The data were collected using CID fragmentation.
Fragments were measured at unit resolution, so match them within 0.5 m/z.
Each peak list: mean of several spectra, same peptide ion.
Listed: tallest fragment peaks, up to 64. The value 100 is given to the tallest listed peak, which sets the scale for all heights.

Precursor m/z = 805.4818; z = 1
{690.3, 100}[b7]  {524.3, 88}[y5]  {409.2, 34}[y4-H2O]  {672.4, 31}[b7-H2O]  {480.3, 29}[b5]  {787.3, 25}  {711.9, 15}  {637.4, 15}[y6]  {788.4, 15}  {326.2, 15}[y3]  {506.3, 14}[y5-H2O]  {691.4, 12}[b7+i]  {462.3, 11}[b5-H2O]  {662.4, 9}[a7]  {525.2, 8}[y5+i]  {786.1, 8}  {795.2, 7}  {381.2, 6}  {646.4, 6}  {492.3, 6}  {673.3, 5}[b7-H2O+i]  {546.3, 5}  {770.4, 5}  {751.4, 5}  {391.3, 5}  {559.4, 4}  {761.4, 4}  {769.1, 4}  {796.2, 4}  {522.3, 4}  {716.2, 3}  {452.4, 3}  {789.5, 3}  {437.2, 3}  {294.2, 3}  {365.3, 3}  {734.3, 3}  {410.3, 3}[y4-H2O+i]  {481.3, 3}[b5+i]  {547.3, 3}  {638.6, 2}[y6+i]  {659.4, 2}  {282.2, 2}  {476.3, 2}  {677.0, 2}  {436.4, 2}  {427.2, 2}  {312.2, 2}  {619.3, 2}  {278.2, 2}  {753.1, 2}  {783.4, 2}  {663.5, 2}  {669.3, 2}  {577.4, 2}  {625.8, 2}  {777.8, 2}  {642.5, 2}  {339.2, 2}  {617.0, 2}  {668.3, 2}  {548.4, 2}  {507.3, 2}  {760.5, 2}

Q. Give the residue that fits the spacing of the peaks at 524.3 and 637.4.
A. Spacing 113.1 -> leucine or isoleucine (L/I), residue mass 113.1.

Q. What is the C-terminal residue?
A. It is proline (P).

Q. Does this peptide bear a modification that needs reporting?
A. None.

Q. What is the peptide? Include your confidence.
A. APLPTPLP
Confidence: confident
Close rivals: none